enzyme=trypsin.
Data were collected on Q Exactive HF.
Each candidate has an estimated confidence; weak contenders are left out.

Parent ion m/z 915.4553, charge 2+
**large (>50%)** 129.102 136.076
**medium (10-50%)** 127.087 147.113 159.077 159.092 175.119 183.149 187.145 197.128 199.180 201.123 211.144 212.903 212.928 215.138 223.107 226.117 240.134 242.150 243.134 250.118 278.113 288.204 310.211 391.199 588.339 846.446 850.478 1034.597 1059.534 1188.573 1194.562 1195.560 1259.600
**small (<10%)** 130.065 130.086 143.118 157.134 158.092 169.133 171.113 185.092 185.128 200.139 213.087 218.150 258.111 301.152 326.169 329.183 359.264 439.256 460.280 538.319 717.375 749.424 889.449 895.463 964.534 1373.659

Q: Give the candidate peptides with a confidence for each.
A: LTLENAENDIEQLEAK (high, 90%)

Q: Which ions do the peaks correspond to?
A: 147.113 [y1 +K], 218.150 [y2 +A], 460.280 [y4 +LE], 588.339 [y5 +Q], 717.375 [y6 +E], 1059.534 [y9 +NDI], 1188.573 [y10 +E], 1259.600 [y11 +A], 1373.659 [y12 +N], 215.138 [b2 +LT], 129.102 [y1-H2O], 130.086 [y1-NH3], 200.139 [y2-H2O], 201.123 [y2-NH3], 329.183 [y3-H2O], 197.128 [b2-H2O], 310.211 [b3-H2O], 439.256 [b4-H2O], 187.145 [a2]

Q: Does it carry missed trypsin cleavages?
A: No.

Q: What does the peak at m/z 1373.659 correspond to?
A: You are looking at y12 at m/z 1373.659, which corresponds to the last 12 residues (NAENDIEQLEAK), charge 1+.